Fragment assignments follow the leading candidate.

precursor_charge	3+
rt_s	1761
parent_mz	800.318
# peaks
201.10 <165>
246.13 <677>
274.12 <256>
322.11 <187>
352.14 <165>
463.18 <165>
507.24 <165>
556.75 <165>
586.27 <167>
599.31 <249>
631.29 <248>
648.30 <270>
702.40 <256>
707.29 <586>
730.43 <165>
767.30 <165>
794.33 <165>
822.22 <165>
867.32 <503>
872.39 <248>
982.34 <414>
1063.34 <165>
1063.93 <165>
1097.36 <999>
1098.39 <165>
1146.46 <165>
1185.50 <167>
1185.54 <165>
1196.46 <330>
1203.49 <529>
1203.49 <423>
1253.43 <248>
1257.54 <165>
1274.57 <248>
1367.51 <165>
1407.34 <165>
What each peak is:
246.13 a2
274.12 b2
707.29 y7
794.33 precursor-H2O+++
867.32 y8
872.39 b7
982.34 y9
1097.36 y10
1146.46 b9
1185.50 b10-H2O
1203.49 b10
1367.51 y13
Top hit: C(+57.02)IYGHQLC(+57.02)NGVDDC(+57.02)GDGSDEK - highly likely
Modified residues: carbamidomethylation on C1, carbamidomethylation on C8 and carbamidomethylation on C14; Bond coverage: 9 of 20

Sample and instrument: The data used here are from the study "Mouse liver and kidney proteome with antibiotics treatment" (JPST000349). Origin (species): Mus musculus. Sample details: material: kidney. Digestion of the proteins employed trypsin. What were the spectra measured on? TripleTOF 5600.